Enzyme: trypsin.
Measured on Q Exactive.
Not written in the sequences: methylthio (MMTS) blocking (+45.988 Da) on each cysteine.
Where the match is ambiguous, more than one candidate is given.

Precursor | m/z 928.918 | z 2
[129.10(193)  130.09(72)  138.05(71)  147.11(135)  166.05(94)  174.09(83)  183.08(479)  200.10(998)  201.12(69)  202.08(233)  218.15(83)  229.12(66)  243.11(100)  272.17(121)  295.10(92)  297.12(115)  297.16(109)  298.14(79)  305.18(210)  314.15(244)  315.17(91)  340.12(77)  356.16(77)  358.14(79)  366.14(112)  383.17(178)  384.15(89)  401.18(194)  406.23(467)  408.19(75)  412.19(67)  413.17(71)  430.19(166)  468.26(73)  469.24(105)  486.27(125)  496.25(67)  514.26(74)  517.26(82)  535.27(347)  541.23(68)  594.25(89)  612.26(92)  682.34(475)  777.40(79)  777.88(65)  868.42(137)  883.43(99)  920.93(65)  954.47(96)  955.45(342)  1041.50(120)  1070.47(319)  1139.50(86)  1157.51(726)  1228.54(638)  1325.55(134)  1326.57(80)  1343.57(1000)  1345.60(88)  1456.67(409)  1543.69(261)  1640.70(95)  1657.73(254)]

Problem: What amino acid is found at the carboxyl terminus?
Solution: That is lysine (K).

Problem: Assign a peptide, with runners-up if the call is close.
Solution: AQNSLDASDSWFETSAK
Probability: 0.99

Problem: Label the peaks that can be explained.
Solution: y(12)+ = 1343.57, b(2)+ = 200.10, y(10)+ = 1157.51, y(11)+ = 1228.54, b(2)-NH3+ = 183.08, y(6)+ = 682.34, y(4)+ = 406.23, y(13)+ = 1456.67, y(5)+ = 535.27, y(8)+ = 955.45, y(9)+ = 1070.47, y(14)+ = 1543.69, y(15)+ = 1657.73, b(3)+ = 314.15, internal NS = 202.08, y(3)+ = 305.18, b(4)+ = 401.18, y(1)-H2O+ = 129.10, b(4)-H2O+ = 383.17, internal NSLD = 430.19, y(7)+ = 868.42, y(1)+ = 147.11, y(12)-H2O+ = 1325.55, a(5)+ = 486.27, b(3)-NH3+ = 297.12, internal NSL-H2O = 297.16, internal QN = 243.11, y(15)-NH3+ = 1640.70, b(6)-NH3+ = 612.26, internal NSL = 315.17, b(4)-NH3+ = 384.15, y(10)-H2O+ = 1139.50, y(2)+ = 218.15, internal NS-CO = 174.09, y(5)-H2O+ = 517.26, b(5)+ = 514.26, y(1)-NH3+ = 130.09, y(2)-NH3+ = 201.12, b(5)-H2O+ = 496.25, internal LD = 229.12

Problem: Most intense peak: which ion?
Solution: That's y(12)+ at m/z 1343.57, in other words the last 12 residues (DASDSWFETSAK), charge 1+.

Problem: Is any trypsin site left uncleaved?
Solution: Missed sites: 0.

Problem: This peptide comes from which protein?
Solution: Spermine oxidase-like isoform X1 (LOC103519269, A0A1S4EN64), residues 189 to 205.

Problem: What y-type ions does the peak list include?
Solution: y1, y2, y3, y4, y5, y6, y7, y8, y9, y10, y11, y12, y13, y14 and y15.